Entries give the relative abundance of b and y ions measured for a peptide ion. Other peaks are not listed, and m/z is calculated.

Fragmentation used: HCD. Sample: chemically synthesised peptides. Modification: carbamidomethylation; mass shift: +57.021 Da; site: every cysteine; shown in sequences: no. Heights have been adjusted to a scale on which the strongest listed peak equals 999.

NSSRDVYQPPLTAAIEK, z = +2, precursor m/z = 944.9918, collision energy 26
147.113	90	y1
276.155	170	y2
389.239	80	y3
460.277	110	y4
524.246	50	b9++
531.314	70	y5
560.242	30	b5
629.315	40	b11++
632.361	70	y6
679.839	80	b12++
715.357	70	b13++
750.876	180	b14++
807.418	40	b15++
822.374	90	b7
842.498	40	y8
844.454	20	y15++
871.939	40	b16++
939.551	559	y9
950.433	999	b8
1047.485	50	b9
1067.609	30	y10
1257.622	100	b11
1329.741	30	y12
1358.670	30	b12
1429.707	70	b13
1444.768	20	y13
1500.744	110	b14
1613.828	110	b15
1742.871	80	b16

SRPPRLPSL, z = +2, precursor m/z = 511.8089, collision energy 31
132.102	40	y1
219.134	20	y2
244.140	300	b2
297.677	80	b5++
316.187	130	y3
354.219	60	b6++
390.242	210	y7++
446.262	60	b8++
585.372	20	y5
594.347	20	b5
682.425	70	y6
779.477	999	y7

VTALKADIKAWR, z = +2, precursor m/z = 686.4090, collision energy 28
175.119	200	y1
201.123	100	b2
272.160	200	b3
385.245	200	b4
432.235	100	y3
494.290	300	y8++
550.832	200	y9++
560.330	100	y4
586.351	599	y10++
636.875	500	y11++
673.414	300	y5
788.441	300	y6
859.478	999	y7
987.573	599	y8
1100.657	100	y9
1171.695	100	y10